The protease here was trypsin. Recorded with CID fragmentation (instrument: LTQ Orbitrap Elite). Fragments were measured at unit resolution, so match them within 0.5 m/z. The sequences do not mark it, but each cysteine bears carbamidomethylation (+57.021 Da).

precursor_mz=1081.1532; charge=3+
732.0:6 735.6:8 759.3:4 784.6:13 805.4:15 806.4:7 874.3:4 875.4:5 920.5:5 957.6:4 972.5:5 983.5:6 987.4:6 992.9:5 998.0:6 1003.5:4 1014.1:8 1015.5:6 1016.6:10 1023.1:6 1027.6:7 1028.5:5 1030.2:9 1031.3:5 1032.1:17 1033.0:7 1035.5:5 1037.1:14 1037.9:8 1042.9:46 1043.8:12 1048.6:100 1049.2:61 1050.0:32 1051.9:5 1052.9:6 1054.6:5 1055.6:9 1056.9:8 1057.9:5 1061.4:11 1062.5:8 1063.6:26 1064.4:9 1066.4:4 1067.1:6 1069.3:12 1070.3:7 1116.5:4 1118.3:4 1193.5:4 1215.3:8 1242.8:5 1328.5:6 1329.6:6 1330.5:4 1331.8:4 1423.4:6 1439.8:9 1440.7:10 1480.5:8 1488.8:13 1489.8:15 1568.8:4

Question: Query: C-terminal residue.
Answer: Lysine, K.

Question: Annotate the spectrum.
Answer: parent-H3PO4+++ 1048.6; y18++ 1063.6; y6 805.4; y25++ 1488.8; y25-H3PO4++ 1439.8; b10 1215.3; y17++ 1014.1; y6 13C 806.4; b11 1328.5; b8 987.4; y24++ 1423.4; b11 13C 1329.6; y7 972.5; y8-H3PO4 1003.5; b9 1116.5; y16++ 957.6; b6 759.3

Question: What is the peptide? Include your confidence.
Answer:
#1 HQMSCDDIEVLSTGTPLQQES(+79.97)PELYRK (95%)

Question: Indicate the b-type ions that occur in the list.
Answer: b6, b8, b9, b10 and b11.

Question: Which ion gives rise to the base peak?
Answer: m/z 1048.6: parent-H3PO4+++, the whole peptide after loss of phosphoric acid.

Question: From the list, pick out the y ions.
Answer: y6, y7, y16, y17, y18, y24 and y25.